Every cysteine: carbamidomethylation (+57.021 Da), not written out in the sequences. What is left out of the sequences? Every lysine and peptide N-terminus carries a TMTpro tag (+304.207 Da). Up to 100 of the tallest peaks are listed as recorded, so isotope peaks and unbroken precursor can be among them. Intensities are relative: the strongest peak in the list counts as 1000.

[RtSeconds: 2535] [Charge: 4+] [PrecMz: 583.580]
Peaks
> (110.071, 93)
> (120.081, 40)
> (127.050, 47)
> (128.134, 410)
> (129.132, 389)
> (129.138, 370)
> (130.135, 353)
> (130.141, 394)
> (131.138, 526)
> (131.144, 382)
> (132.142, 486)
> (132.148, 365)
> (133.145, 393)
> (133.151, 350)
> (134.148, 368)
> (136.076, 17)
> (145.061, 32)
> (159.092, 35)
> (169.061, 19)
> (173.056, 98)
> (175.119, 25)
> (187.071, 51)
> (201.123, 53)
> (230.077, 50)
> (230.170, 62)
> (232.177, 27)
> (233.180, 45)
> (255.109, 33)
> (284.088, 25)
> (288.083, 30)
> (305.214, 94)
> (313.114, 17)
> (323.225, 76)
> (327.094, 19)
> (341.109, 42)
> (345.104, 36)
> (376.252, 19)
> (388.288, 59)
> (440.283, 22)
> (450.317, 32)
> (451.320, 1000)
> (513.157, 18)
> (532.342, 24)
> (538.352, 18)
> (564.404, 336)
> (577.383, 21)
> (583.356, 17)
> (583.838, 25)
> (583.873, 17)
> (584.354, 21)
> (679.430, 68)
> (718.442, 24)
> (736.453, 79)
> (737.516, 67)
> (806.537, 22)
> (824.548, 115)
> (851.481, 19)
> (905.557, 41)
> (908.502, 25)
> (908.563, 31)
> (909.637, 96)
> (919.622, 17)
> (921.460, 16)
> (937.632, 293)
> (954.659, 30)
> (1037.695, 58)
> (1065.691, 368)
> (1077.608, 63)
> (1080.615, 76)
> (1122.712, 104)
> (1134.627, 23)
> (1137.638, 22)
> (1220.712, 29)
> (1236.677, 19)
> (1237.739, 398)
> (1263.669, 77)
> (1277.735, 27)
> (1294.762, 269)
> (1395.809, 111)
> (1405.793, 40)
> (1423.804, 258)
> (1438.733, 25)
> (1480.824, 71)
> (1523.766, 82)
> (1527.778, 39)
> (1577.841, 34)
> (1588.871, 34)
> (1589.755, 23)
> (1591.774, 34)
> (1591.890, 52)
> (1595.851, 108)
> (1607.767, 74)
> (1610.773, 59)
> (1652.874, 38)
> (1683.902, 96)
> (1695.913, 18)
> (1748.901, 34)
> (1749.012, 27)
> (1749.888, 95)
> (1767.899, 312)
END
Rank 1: KSIQGDGEGDGDLK - very high
PTMs: only the fixed ones; Elemental formula: C81[13C]21H170N20[15N]6O34; Monoisotopic mass: 2330.2899 Da; Bonds covered: 13 of 13; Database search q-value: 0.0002; Protein's organism: Rattus norvegicus; Stretches of unproven order: none
Peak identities: 451.320 (y(1)); 564.404 (y(2)); 679.430 (y(3)); 736.453 (y(4)); 851.481 (y(5)); 908.502 (y(6)); 737.516 (b(1)); 824.548 (b(2)); 937.632 (b(3)); 1065.691 (b(4)); 1122.712 (b(5)); 1237.739 (b(6)); 1294.762 (b(7)); 1423.804 (b(8)); 1480.824 (b(9)); 1595.851 (b(10)); 1652.874 (b(11)); 1767.899 (b(12)); 718.442 (y(4)-H2O); 806.537 (b(2)-H2O); 919.622 (b(3)-H2O); 1220.712 (b(6)-NH3); 1277.735 (b(7)-NH3); 1405.793 (b(8)-H2O); 1577.841 (b(10)-H2O); 1749.888 (b(12)-H2O); 909.637 (a(3)); 1037.695 (a(4)); 1395.809 (a(8)); 145.061 (int GD-CO); 169.061 (int GE-H2O); 173.056 (int GD); 187.071 (int GE); 201.123 (int SI); 230.077 (int GDG); 288.083 (int DGD); 345.104 (int GDGD); 305.214 (intact tag); 128.134 (reporter ion); 129.132 (reporter ion); 129.138 (reporter ion); 130.135 (reporter ion); 130.141 (reporter ion); 131.138 (reporter ion); 131.144 (reporter ion); 132.142 (reporter ion); 132.148 (reporter ion); 133.145 (reporter ion); 133.151 (reporter ion); 134.148 (reporter ion)

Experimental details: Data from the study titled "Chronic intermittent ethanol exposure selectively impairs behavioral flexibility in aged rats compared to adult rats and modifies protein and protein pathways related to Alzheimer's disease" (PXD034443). This sample is of Rattus norvegicus origin. Experimental condition: material: hippocampus; time: aged (70 weeks old at start); tmt mix: ethanol gavage and water gavage rats; fraction: 1. Digestion enzyme: trypsin. Measurements were performed with Q Exactive HF as the instrument.